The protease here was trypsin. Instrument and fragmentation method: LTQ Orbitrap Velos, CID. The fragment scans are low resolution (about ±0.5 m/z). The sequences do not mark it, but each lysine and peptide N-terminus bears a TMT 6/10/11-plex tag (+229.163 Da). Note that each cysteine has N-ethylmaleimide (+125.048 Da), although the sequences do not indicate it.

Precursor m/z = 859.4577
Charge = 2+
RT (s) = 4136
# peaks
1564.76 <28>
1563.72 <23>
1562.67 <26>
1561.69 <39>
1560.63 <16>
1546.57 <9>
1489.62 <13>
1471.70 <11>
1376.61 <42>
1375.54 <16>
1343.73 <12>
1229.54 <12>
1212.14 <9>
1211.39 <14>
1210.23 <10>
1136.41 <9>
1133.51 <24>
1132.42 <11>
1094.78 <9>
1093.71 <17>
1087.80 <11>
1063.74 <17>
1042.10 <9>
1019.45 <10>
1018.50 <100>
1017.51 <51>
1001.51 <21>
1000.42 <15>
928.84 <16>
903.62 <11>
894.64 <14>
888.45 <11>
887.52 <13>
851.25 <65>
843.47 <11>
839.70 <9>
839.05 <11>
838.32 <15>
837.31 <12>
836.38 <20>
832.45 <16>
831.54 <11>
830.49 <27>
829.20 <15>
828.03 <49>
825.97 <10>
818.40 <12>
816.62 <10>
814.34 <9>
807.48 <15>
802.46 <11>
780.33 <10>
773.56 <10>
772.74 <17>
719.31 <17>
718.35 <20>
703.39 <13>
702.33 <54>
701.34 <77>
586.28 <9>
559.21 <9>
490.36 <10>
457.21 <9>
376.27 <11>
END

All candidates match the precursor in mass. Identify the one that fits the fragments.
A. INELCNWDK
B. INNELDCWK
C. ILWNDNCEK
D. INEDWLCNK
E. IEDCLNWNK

Chosen: D (INEDWLCNK). Matching the b and y ions to the spectrum gives 6 for A, 5 for B, 2 for C, 12 for D and 6 for E.

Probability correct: 99%
Fragment ions: 376.27 y1, 490.36 y2, 718.35 y3, 1017.51 y5, 1132.42 y6, 1375.54 y8, 457.21 b2, 586.28 b3, 701.34 b4, 887.52 b5, 1000.42 b6, 851.25 precursor-NH3(2+)